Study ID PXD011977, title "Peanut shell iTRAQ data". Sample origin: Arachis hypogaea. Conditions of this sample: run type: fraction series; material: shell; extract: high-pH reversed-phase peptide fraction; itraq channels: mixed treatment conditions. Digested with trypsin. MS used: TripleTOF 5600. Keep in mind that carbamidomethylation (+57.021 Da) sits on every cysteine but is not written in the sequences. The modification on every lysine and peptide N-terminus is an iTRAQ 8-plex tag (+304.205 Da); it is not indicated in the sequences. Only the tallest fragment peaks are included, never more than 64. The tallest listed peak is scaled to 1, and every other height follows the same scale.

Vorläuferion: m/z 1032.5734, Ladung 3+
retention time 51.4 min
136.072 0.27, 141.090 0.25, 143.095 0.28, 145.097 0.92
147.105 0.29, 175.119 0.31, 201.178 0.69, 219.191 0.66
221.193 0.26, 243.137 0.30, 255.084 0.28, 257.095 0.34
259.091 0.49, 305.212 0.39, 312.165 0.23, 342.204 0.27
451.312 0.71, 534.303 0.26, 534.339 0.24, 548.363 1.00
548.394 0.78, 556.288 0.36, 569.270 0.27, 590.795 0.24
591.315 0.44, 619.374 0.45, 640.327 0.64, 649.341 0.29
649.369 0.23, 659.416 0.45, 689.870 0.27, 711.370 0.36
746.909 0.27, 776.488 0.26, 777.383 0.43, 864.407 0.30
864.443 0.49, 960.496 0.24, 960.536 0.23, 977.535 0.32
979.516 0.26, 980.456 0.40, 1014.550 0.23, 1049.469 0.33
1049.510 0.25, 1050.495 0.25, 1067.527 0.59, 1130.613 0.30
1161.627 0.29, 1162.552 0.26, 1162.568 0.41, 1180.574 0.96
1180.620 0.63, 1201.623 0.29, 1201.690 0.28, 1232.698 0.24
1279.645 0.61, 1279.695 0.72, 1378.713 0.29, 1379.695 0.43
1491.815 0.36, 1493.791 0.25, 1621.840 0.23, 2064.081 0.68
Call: TQDSEDSLVVLESGEALLEVEPK, 90%
Formula: C120[13C]14H223N31[15N]2O49
Error: +19.4 ppm
Matched intensity: 18%
Cleavages seen: 7 of 22
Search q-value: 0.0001
From protein: Isomerase (Ahy_A02g006096, A0A445E971)
Location: 455-477
Organism: Arachis hypogaea
Precursor neutral mass: 3094.698 Da
Peak assignments:
342.204 → internal VLE
649.341 → b3
659.416 → y3-18
776.488 → y4
980.456 → b6
1049.469 → b7-18
1162.552 → b8-18
1180.574 → b8
1279.645 → b9
1378.713 → b10
1491.815 → b11